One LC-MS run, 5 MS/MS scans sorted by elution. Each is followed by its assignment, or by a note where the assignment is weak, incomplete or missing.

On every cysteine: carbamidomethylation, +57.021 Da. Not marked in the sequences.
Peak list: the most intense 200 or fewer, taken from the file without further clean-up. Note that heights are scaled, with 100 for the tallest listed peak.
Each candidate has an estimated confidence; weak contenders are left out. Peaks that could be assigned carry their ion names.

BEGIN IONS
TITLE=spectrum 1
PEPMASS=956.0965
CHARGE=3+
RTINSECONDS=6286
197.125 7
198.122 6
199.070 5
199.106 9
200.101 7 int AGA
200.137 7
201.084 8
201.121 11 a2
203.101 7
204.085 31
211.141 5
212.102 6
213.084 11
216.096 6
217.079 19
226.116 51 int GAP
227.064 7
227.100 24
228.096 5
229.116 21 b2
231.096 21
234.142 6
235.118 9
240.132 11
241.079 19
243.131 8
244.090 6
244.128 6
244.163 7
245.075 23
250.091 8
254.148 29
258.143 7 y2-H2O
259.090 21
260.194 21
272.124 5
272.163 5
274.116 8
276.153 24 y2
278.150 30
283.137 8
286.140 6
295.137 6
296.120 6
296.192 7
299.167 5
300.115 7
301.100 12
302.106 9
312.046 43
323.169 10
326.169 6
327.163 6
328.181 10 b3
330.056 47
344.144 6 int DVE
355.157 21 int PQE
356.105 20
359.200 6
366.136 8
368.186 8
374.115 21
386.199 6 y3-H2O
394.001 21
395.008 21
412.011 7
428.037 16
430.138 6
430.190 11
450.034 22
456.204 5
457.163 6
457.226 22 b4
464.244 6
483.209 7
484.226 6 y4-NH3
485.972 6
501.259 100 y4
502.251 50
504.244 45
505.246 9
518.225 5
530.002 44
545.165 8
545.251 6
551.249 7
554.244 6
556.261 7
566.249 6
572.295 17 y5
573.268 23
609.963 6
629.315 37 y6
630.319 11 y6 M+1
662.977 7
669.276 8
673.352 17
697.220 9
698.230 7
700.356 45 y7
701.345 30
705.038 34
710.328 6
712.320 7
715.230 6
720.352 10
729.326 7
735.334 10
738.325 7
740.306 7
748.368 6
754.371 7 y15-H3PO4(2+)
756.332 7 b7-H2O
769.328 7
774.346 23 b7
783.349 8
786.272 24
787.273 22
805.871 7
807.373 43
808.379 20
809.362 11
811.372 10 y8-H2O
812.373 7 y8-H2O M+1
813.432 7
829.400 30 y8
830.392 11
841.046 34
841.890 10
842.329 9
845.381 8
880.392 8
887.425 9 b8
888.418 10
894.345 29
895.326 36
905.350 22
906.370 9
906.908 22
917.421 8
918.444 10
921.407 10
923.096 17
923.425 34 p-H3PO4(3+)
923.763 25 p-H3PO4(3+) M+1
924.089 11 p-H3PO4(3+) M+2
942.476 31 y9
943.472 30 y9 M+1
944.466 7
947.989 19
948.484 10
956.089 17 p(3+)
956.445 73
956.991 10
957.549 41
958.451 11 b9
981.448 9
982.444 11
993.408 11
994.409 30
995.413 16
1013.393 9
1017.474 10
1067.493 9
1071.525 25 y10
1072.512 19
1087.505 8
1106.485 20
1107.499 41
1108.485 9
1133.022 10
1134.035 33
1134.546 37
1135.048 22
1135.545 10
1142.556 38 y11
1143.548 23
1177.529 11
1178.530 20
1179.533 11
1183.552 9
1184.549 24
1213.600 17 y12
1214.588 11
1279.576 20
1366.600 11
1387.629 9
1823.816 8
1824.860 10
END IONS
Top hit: IDVESTELASSES[Phospho]PQAAELEAGAPQEK
Certainty: moderate, 65%
Next best: IDVESTELAS[Phospho]SESPQAAELEAGAPQEK, very weak, 10%; IDVESTELASS[Phospho]ESPQAAELEAGAPQEK, very weak, 10%
Same sequence; the site is what is uncertain.
Protein: Amphiphysin (Amph, O08838); Organism: Rattus norvegicus

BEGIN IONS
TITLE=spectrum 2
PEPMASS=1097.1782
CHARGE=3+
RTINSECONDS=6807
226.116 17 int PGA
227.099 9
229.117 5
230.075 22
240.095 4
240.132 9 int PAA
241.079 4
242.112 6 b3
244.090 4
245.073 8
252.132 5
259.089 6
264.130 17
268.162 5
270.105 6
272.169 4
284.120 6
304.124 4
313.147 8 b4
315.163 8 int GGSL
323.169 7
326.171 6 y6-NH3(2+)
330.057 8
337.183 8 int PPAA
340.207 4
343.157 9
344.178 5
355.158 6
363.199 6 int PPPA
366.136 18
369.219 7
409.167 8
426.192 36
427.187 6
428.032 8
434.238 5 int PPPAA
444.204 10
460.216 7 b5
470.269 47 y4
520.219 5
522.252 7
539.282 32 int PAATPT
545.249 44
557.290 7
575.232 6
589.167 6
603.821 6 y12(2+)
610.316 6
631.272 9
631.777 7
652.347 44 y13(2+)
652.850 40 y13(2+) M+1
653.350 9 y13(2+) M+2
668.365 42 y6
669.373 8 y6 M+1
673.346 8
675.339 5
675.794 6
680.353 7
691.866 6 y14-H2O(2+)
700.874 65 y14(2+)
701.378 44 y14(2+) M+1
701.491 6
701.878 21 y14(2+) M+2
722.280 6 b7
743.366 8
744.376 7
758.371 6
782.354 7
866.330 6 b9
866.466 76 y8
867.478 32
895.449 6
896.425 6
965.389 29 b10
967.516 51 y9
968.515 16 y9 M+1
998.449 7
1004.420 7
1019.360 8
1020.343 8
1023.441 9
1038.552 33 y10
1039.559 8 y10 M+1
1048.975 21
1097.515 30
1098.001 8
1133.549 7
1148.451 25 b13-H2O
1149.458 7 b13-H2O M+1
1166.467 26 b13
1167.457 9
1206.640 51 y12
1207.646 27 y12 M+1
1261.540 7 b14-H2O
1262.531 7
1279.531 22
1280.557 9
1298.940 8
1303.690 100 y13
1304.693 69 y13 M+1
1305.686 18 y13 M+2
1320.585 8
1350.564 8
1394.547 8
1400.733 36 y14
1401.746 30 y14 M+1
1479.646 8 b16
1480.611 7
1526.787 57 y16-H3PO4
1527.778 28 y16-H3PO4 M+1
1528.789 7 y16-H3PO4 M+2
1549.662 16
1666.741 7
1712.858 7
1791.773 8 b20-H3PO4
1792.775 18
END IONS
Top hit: SPGAFDM[Oxidation]SGVGGSLAESVGS[Phospho]PPPAATPTPTPPTR
Certainty: strong, 95%
Next best: none
Elemental formula: C138H218N37O52PS; Explained intensity: 63%; Bonds covered: 16 of 33; Protein: Epsin-1 (Epn1, O88339); Organism: Rattus norvegicus

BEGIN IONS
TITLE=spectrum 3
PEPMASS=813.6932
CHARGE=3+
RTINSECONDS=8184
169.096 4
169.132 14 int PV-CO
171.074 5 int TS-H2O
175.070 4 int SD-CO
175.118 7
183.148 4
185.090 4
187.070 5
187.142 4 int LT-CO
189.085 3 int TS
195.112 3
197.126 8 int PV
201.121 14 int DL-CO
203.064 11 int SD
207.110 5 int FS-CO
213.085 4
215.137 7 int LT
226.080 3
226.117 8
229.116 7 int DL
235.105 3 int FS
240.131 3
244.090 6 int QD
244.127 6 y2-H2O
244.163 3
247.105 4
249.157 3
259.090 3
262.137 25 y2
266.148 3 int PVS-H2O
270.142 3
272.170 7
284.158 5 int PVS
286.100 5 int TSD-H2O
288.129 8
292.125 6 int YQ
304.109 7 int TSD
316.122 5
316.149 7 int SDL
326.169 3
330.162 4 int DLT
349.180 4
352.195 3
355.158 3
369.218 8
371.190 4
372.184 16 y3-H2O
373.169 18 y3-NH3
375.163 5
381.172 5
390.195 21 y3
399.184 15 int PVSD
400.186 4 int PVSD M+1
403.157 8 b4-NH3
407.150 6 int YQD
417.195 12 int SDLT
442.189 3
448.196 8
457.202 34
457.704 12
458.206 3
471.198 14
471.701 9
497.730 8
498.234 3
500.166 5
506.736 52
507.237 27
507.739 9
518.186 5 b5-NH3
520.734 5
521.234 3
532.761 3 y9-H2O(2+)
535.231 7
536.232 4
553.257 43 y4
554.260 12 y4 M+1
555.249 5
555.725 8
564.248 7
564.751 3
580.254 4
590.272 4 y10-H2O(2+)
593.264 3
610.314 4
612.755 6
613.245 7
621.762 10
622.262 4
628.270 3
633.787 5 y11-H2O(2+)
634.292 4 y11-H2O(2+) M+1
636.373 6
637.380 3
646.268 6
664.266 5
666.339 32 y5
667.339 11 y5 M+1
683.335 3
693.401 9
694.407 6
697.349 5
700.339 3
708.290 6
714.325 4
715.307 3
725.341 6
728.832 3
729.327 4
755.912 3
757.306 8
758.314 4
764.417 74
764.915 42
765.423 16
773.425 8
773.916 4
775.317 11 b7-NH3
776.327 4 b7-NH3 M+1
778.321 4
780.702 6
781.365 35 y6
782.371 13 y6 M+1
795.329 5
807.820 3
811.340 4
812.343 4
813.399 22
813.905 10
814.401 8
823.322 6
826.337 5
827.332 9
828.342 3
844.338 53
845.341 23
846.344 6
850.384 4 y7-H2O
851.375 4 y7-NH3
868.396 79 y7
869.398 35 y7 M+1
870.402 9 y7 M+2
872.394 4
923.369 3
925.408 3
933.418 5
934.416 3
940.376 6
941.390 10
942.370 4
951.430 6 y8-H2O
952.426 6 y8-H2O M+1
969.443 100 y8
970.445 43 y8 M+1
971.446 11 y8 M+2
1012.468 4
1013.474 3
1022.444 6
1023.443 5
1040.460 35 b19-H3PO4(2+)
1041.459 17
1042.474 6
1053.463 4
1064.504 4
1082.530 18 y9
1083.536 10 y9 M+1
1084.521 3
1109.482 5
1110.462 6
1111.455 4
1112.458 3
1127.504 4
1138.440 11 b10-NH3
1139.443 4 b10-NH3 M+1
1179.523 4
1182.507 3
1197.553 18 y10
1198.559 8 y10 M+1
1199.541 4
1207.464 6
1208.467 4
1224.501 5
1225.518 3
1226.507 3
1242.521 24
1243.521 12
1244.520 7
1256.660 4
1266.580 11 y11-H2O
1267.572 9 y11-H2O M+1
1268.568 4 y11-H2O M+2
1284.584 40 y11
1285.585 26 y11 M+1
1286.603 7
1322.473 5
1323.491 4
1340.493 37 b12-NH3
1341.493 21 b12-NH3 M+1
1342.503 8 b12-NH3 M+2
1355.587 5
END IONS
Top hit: QGFSDKES[Phospho]PVSDLTSDLYQDK
Certainty: very strong, 99%
Next best: none
Elemental formula: C101H156N25O43P; Explained intensity: 50%; Bonds covered: 10 of 20; Protein: Microtubule-associated protein 1B (Map1b, P15205); Organism: Rattus norvegicus

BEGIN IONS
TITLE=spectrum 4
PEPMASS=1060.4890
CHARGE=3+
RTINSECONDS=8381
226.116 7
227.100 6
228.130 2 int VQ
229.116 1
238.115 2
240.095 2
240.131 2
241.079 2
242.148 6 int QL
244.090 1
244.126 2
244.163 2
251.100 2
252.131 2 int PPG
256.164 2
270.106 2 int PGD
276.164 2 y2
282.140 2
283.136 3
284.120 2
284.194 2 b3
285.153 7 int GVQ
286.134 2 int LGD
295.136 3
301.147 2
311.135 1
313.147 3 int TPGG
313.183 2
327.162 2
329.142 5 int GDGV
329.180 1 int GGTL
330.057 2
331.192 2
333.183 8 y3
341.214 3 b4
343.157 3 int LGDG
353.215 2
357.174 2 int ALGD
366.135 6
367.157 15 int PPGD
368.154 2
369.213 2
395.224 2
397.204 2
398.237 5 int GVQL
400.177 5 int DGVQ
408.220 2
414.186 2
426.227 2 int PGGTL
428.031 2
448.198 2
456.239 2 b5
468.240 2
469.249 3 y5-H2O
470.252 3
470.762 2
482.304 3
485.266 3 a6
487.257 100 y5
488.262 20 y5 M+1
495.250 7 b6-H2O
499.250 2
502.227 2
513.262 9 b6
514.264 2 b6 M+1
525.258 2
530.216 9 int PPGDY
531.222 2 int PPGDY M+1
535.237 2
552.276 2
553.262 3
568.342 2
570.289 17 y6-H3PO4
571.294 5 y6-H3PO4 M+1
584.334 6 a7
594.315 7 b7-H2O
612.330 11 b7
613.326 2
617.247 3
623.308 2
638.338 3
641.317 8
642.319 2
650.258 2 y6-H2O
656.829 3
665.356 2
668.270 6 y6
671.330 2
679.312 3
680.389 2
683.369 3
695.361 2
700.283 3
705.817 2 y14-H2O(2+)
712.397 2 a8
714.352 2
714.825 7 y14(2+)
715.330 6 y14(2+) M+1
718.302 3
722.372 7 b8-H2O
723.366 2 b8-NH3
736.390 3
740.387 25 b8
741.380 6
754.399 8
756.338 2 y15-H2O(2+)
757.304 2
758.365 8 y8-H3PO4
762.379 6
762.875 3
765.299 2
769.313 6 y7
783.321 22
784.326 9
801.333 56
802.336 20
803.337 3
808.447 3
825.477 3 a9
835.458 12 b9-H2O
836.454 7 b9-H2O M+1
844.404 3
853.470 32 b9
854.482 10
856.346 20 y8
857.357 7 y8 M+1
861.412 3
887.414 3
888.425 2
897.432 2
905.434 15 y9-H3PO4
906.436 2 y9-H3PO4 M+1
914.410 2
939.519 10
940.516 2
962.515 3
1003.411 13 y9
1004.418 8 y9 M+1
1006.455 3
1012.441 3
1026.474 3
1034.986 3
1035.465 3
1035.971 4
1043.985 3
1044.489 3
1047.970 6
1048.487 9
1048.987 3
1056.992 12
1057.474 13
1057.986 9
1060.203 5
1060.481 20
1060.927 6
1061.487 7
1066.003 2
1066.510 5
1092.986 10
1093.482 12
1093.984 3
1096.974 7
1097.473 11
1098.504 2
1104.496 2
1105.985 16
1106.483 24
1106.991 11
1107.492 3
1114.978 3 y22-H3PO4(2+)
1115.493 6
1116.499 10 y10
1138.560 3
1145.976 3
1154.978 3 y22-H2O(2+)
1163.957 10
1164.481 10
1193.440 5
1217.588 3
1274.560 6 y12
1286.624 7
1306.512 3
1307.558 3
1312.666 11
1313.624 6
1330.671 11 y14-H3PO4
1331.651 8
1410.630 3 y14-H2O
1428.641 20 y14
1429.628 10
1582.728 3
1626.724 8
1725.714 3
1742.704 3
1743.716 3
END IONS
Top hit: VALGDGVQLPPGDYS[Phospho]TTPGGTLFSTT[Phospho]PGGTR
Certainty: very weak, 35%
Next best: VALGDGVQLPPGDYSTT[Phospho]PGGTLFSTT[Phospho]PGGTR, very weak, 35%; VALGDGVQLPPGDY[Phospho]STTPGGTLFSTT[Phospho]PGGTR, very weak, 10%; VALGDGVQLPPGDYST[Phospho]TPGGTLFSTT[Phospho]PGGTR, very weak, 5%
Same sequence; the site is what is uncertain.
Protein: Eukaryotic translation initiation factor 4E-binding protein 1 (Eif4ebp1, Q62622); Organism: Rattus norvegicus

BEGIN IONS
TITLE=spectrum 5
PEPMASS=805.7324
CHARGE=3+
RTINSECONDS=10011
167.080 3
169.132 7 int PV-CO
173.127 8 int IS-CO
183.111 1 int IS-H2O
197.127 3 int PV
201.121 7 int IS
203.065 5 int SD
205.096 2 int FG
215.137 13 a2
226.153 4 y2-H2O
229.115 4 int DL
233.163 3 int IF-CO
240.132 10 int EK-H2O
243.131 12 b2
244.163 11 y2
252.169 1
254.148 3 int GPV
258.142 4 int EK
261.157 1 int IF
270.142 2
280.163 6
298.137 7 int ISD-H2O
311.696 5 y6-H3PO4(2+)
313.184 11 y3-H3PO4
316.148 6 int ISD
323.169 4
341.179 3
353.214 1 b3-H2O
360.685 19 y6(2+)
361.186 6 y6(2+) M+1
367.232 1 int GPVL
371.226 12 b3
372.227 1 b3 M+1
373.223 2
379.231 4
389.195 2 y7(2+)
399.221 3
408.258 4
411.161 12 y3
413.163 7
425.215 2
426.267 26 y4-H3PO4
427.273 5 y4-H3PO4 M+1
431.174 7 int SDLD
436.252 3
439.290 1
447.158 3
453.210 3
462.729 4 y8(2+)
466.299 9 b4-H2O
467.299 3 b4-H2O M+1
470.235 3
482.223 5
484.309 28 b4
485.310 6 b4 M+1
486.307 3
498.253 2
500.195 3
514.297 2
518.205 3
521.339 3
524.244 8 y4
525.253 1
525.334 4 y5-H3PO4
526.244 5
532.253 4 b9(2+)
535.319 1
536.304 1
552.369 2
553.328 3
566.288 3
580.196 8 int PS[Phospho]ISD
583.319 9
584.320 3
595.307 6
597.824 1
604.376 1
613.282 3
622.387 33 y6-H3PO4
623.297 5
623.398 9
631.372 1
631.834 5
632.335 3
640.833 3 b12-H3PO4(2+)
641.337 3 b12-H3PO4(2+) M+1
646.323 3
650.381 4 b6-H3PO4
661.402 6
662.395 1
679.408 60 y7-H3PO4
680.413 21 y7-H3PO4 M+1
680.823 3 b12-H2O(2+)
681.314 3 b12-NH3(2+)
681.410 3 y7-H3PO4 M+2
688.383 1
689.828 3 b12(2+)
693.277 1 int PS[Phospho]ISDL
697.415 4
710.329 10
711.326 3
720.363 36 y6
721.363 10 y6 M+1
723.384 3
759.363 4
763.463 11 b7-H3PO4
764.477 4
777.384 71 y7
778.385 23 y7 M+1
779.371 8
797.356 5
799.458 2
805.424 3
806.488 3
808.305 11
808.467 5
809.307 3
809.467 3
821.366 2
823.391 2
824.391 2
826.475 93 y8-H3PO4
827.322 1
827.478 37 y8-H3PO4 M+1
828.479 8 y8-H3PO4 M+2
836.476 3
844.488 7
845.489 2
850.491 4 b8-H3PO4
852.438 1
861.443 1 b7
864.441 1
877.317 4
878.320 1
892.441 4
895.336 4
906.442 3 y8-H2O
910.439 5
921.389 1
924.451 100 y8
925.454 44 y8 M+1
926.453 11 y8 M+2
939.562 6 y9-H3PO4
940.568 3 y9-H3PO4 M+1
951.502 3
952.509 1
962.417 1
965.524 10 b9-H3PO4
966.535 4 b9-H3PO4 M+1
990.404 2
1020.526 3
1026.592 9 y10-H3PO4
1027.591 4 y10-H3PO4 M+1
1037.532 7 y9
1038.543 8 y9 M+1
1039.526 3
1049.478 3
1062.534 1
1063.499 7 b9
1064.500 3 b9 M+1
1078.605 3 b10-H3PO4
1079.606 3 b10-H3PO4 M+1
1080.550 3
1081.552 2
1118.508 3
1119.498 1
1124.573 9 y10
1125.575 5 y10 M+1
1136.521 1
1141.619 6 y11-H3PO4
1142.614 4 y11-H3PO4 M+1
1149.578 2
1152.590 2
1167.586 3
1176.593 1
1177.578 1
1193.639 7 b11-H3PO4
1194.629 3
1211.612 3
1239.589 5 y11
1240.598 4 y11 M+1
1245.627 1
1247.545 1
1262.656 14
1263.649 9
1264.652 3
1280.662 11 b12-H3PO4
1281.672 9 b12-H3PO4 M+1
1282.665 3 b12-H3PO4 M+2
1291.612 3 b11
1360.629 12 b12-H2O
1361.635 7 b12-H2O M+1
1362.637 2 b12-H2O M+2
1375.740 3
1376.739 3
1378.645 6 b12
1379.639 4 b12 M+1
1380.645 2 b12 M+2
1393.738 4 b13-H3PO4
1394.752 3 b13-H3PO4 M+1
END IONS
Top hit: IEKLPS[Phospho]ISDLDSIFGPVLS[Phospho]PK
Certainty: moderate, 80%
Next best: IEKLPSIS[Phospho]DLDSIFGPVLS[Phospho]PK, very weak, 15%
Same sequence; the site is what is uncertain.

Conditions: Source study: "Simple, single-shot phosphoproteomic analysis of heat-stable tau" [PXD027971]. The study's record names Macaca mulatta and Rattus norvegicus. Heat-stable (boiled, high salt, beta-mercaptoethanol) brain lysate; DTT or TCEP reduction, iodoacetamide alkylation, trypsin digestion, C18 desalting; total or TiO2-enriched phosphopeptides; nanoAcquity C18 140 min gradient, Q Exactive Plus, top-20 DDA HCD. The proteins were cleaved with trypsin.